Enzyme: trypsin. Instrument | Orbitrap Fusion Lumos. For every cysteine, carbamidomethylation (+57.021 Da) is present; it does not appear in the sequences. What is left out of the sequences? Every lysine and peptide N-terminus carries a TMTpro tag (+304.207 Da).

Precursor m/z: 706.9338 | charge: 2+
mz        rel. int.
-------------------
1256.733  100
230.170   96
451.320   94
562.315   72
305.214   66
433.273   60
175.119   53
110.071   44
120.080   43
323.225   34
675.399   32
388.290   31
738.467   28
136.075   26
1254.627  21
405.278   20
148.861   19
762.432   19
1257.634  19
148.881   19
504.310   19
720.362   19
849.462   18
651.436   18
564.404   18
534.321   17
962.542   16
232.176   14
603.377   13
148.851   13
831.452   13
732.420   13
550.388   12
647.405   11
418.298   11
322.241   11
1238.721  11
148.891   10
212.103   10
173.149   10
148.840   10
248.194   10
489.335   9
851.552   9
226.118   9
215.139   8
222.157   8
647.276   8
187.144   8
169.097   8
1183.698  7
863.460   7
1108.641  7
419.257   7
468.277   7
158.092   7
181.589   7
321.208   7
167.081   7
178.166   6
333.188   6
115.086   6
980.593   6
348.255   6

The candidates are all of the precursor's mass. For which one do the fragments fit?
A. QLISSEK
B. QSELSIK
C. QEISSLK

C (QEISSLK). Tally of matched b and y ions: 4 for A, 8 for B and 12 for C.

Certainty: 85%
Lower-ranked matches: QELSSLK [15%]
Marked peaks, assuming the first: y1 at 451.32, b2 at 562.32, intact tag at 305.21, b1 at 433.27, b3 at 675.40, y4 at 738.47, a1 at 405.28, b4 at 762.43, b5 at 849.46, y3 at 651.44, y2 at 564.40, a2 at 534.32, b6 at 962.54, b5-H2O at 831.45, a3 at 647.41, y5 at 851.55, y6 at 980.59